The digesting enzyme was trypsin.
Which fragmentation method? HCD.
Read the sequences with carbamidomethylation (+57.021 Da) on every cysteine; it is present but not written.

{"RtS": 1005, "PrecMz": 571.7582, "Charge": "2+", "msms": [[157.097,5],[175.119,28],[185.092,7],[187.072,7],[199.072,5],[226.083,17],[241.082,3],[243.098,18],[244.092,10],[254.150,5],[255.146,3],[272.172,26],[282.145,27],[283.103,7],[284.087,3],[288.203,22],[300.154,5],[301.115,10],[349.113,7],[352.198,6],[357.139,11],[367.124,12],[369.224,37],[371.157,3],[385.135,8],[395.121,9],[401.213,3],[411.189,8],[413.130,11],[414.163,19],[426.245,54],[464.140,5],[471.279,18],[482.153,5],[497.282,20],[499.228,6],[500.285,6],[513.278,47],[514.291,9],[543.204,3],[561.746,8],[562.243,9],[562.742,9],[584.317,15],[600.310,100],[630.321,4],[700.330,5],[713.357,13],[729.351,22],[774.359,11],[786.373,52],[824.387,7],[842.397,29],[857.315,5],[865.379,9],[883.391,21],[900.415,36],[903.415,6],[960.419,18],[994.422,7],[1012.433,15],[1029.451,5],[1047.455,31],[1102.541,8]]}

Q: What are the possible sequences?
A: [+42.0106]-AENGESSGPPR
P(correct): 0.99

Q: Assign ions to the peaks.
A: y1 at 175.119, y2 at 272.172, y3 at 369.224, y4 at 426.245, y5 at 513.278, y6 at 600.310, y7 at 729.351, y8 at 786.373, y9 at 900.415, y10 at 1029.451, b2 at 243.098, b3 at 357.139, b4 at 414.163, b5 at 543.204, y2-NH3 at 255.146, y3-NH3 at 352.198, y9-NH3 at 883.391, y10-NH3 at 1012.433, internal-GE at 187.072, internal-EN-H2O at 226.083, internal-EN at 244.092, internal-ENG-H2O at 283.103, internal-ENG at 301.115

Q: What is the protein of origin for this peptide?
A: Ubiquilin-2 (UBQLN2, Q9UHD9), residues 2 to 12.

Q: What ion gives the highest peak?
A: Peak at m/z 600.310, assigned y6: the last 6 residues (SSGPPR), charge 1+.

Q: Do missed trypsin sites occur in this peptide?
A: Missed sites: 0.

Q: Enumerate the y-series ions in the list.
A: y1, y2, y3, y4, y5, y6, y7, y8, y9 and y10.